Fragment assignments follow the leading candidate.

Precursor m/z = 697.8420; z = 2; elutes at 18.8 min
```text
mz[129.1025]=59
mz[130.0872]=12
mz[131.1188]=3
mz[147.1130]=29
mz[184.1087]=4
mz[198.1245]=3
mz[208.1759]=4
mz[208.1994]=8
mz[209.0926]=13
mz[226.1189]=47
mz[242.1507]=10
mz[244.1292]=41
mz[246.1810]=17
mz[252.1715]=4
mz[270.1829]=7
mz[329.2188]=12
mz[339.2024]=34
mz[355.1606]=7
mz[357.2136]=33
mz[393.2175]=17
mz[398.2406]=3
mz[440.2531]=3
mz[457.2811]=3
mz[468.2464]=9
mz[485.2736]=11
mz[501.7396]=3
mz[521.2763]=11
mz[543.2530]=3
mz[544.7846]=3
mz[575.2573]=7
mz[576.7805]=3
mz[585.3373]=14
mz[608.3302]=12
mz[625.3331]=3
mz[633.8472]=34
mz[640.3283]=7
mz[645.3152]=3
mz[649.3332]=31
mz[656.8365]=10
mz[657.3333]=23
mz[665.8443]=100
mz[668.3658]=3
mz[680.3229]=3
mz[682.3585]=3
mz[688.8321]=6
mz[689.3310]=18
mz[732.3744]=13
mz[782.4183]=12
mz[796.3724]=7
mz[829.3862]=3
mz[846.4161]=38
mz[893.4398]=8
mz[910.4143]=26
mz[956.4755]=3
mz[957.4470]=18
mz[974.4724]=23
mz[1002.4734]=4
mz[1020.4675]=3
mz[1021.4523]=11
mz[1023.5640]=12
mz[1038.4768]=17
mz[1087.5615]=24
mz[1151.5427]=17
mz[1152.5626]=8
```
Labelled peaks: 147.1130 y1 +K; 246.1810 y2 +V; 393.2175 y3 +M(ox); 521.2763 y4 +Q; 649.3332 y6 +GA; 796.3724 y7 +M(ox); 910.4143 y8 +N; 1038.4768 y9 +Q; 1151.5427 y10 +L; 640.3283 y11++ +K; 244.1292 b2 +DK; 357.2136 b3 +L; 485.2736 b4 +Q; 1002.4734 b9; 501.7396 b9++; 575.2573 b10++ +M(ox); 129.1025 y1-H2O; 130.0872 y1-NH3; 585.3373 y6-CH4SO; 732.3744 y7-CH4SO; 846.4161 y8-CH4SO; 1021.4523 y9-NH3; 1087.5615 y10-CH4SO; 608.3302 y11-CH4SO++; 226.1189 b2-H2O; 339.2024 b3-H2O; 468.2464 b4-NH3; 329.2188 a3; 457.2811 a4; 974.4724 a9; 665.8443 prec-CH4SO++; 688.8321 prec-H2O++; 689.3310 prec-NH3++; 242.1507 internal-LQ
Proposed sequence: DKLQNM(ox)GAQM(ox)VK, almost certain
Chemical formula: C56H99N17O20S2 | Error: +0.1 ppm | Cleavages seen: 10 of 11 | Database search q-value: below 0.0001 | Measured neutral mass: 1393.669 Da | Stretches of unproven order: G7-A8

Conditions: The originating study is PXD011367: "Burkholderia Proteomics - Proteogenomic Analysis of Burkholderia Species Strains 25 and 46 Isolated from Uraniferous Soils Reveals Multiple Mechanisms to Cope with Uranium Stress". The sample was sourced from Burkholderia sp. H5.7(2011). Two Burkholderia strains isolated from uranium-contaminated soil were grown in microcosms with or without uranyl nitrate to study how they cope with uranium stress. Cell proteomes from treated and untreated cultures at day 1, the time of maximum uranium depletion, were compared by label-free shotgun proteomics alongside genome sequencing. Proteins were digested with trypsin. These spectra were measured on Q Exactive.